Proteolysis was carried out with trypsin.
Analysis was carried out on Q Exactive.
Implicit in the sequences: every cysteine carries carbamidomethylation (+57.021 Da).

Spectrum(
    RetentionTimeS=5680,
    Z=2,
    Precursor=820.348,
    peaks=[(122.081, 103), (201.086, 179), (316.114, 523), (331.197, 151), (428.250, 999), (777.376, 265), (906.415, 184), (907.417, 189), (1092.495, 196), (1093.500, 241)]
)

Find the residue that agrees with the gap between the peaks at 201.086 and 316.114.
The gap comes to 115.028. The residue that fits is aspartate (D), residue mass 115.027.

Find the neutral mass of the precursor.
By the relation M = (m/z − 1.00728) × 2, M is 1638.681 Da.

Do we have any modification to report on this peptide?
Negative.

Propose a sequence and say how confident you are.
#1 AEDMTWEGEYPPSK 99%

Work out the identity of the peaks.
201.086,b2
316.114,b3
331.197,y3
428.250,y4
777.376,y7
906.415,y8
907.417,y8 M+1
1092.495,y9
1093.500,y9 M+1

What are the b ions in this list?
b2 and b3.